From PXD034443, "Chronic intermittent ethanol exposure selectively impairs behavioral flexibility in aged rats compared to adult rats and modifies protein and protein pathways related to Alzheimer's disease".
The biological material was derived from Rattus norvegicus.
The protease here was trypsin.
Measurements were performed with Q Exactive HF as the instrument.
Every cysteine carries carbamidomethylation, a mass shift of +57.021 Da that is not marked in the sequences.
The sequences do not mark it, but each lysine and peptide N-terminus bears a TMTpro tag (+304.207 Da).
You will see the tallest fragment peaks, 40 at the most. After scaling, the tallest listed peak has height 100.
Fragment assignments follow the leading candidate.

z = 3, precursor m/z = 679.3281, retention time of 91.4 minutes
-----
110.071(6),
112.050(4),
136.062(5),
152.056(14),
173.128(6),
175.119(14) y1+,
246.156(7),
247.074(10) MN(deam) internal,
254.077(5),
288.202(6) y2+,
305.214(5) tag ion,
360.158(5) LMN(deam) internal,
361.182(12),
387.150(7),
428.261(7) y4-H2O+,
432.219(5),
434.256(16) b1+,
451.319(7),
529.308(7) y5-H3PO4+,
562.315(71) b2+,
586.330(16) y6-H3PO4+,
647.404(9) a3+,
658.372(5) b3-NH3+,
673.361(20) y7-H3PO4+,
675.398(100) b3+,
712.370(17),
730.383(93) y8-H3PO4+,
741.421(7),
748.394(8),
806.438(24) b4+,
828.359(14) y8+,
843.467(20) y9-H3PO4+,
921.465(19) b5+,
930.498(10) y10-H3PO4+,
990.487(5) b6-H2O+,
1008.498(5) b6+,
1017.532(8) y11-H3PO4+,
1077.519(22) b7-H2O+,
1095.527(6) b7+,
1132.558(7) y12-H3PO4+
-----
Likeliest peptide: EQLMN(deam)SSLGSGT(ph)ASLR 0.90
Mods: deamidation on N5 and phosphorylation on T12
Monoisotopic mass: 2034.9618 Da
Precursor mass error: +0.3 ppm
Share of listed intensity explained: 83%
Bond coverage: 10 of 15
Precursor neutral mass: 2034.962 Da